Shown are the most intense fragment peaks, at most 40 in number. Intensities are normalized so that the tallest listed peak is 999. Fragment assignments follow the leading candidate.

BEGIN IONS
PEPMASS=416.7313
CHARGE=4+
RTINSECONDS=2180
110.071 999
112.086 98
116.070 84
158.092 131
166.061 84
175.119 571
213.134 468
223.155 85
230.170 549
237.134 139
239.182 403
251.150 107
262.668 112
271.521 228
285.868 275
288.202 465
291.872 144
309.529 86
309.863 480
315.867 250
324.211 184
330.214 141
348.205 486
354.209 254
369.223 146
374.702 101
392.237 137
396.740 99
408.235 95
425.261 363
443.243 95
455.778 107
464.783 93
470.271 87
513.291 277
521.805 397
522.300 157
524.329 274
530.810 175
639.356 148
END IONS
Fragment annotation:
* 110.071 = H immonium
* 112.086 = R-NH3 immonium
* 158.092 = y1-NH3
* 175.119 = y1
* 213.134 = y3++
* 223.155 = HL-CO internal
* 230.170 = intact tag
* 237.134 = VH internal
* 251.150 = HL internal
* 262.668 = y4++
* 288.202 = y2
* 392.237 = parent-H3PO4++++
* 408.235 = y3-NH3
* 425.261 = y3
* 521.805 = b5-H3PO4++
* 524.329 = y4
* 639.356 = y5
ID: (+229.16)-RK(+229.16)S(+79.97)DDVHLR (prob. 99%)
Molecular formula: C62[13C]8H121N20[15N]2O22P
Monoisotopic mass: 1662.8972 Da
Cleavages seen: 5 of 8
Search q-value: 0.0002
Source protein: Lysine-specific demethylase 2B (KDM2B, Q8NHM5)
Residues: 793-801
Organism: Homo sapiens
Measured neutral mass: 1662.896 Da
Order not fixed by the main ion series: R1-D4

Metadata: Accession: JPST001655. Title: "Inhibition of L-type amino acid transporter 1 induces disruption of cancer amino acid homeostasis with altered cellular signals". The origin of the sample is Homo sapiens. Digestion: trypsin. The spectra were recorded on Q Exactive.